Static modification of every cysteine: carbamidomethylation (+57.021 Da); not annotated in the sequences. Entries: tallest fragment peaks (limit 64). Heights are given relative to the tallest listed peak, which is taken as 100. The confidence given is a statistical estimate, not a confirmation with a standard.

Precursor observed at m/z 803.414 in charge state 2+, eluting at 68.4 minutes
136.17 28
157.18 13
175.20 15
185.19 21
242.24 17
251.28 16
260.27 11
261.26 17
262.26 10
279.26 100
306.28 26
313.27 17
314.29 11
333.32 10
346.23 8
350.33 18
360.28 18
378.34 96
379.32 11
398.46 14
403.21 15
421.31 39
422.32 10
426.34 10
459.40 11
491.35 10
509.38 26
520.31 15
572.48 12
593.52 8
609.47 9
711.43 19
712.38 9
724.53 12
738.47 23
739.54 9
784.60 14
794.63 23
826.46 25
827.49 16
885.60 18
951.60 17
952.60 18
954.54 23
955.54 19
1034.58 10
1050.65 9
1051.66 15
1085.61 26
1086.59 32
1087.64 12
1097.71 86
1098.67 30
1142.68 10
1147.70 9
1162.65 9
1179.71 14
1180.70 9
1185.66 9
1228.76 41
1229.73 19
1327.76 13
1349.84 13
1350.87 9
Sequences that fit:
#1 [+27.9949]-IHVMPDTPDILQAK | moderate, 75%
Observed mass: 1604.813 Da
Fragment annotation: 346.23 y3 +QAK, 459.40 y4 +L, 572.48 y5 +I, 784.60 y7 +PD, 885.60 y8 +T, 1097.71 y10 +PD, 1228.76 y11 +M, 1327.76 y12 +V, 279.26 b2 +[+27.9949]-IH, 378.34 b3 +V, 509.38 b4 +M, 1034.58 b9, 1147.70 b10 +I, 261.26 b2-H2O, 360.28 b3-H2O, 491.35 b4-H2O, 251.28 a2, 350.33 a3, 794.63 p-H2O²⁺, 379.32 b3 iso1, 1098.67 y10 iso1, 1229.73 y11 iso1

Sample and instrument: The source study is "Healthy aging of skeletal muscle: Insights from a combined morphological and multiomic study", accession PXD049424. The sample analysed here came from Homo sapiens. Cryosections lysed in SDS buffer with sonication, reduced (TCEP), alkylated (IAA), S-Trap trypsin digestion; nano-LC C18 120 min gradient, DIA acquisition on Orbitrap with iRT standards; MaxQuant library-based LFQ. Conditions of this sample: material: skeletal muscle biopsy; clinical group: healthy (no neuromuscular disorder); extract: whole tissue protein lysate, tryptic digest. The protein sample was treated with trypsin for digestion. The measurements used Orbitrap Fusion Lumos as the mass spectrometer and HCD for fragmentation. Fragment masses are of low resolution, good to about 0.5 m/z.